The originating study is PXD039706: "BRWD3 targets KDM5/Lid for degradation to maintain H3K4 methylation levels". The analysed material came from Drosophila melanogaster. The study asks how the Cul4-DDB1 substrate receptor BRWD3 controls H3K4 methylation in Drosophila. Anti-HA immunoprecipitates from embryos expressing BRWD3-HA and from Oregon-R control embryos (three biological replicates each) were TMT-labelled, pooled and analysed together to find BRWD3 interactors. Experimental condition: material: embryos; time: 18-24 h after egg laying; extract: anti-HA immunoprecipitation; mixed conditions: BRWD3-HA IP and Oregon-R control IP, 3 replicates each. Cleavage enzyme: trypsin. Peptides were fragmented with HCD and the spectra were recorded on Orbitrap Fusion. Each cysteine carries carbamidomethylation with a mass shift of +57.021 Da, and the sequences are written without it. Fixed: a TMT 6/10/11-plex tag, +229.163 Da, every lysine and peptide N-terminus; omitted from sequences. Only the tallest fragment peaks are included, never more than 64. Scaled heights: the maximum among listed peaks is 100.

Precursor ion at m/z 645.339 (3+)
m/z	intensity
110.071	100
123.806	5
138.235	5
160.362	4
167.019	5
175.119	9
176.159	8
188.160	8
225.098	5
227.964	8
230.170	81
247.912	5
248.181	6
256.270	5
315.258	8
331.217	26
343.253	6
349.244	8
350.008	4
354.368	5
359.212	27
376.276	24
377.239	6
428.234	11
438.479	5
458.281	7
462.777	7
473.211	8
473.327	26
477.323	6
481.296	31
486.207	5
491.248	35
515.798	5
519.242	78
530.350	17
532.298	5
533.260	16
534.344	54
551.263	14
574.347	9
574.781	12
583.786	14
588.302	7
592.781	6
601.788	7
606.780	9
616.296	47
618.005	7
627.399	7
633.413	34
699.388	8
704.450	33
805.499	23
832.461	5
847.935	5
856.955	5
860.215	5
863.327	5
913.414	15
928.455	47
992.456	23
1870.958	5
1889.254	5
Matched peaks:
110.07  imm(H)
230.17  tag ion
315.26  a1
343.25  b1
376.28  y1
462.78  y7-H2O^2+
477.32  y2
534.34  y3
606.78  b9-H2O^2+
633.41  y4
699.39  b5-CH4SO
704.45  y5
805.50  y6
928.46  b7-CH4SO
992.46  b7
Leading candidate: LGM[Oxidation]TDNDHTAVGTK
P(correct): 99%
Modifications: oxidation on M3
Formula: C75[13C]8H138N20[15N]2O28S
Calculated monoisotopic mass: 1932.9981 Da
Intensity explained: 45%
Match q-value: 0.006
Species: Drosophila melanogaster
Precursor neutral mass: 1932.995 Da
Order taken from the database: G2-D7